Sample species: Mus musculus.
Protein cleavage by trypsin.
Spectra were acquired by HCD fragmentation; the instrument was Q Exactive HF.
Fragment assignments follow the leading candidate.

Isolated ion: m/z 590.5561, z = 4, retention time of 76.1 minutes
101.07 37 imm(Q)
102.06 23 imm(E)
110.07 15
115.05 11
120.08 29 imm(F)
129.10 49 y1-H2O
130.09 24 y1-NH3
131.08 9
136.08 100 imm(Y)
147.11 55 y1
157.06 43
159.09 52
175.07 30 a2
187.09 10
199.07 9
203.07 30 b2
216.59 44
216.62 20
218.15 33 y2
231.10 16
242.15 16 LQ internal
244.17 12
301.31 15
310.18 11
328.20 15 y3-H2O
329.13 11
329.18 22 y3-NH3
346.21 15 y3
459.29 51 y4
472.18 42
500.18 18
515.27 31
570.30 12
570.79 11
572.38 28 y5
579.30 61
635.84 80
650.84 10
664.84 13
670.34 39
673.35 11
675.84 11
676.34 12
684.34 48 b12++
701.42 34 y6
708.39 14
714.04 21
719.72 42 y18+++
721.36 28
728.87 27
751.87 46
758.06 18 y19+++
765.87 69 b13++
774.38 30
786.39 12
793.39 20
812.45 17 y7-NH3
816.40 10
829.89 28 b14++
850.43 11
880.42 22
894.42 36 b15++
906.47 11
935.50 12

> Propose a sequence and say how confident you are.
SDSYPRFIRSSAYQELLQAK
Estimated confidence: 0.99

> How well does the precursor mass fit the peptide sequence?
Against the calculated m/z of 590.5565, the error is -0.6 ppm.

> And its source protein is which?
Regulator of G-protein signaling 7 (Rgs7, O54829), residues 432 to 451.

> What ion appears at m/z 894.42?
The peak at m/z 894.42 is the ion b15++, which here means the first 15 residues (SDSYPRFIRSSAYQE), charge 2+.